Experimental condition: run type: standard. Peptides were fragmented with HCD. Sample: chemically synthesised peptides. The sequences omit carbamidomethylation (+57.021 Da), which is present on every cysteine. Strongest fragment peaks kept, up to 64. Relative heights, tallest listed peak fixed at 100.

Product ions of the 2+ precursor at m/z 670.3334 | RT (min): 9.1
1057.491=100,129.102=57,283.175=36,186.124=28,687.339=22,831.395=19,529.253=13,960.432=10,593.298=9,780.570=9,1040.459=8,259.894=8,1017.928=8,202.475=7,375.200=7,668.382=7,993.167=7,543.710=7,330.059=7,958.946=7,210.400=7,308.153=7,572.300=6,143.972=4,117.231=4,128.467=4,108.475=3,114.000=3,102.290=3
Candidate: PGKPEGSPSQGGNK
Match probability: 0.90
Chemical formula: C55H90N18O21
Calculated mass: 1338.6528 Da
Cleavages seen: 6 of 13
Precursor neutral mass: 1338.652 Da
Labelled peaks:
1057.491=100 y11,129.102=57 y1-H2O,283.175=36 b3,186.124=28 internal GK,687.339=22 y7,831.395=19 y9,529.253=13 y11++,960.432=10 y10,593.298=9 y12++,780.570=9 ?,1040.459=8 y11-NH3,259.894=8 ?,1017.928=8 ?,202.475=7 ?,375.200=7 y4,668.382=7 ?,993.167=7 ?,543.710=7 ?,330.059=7 ?,958.946=7 ?,210.400=7 ?,308.153=7 ?,572.300=6 ?,143.972=4 ?,117.231=4 ?,128.467=4 ?,108.475=3 ?,114.000=3 ?,102.290=3 ?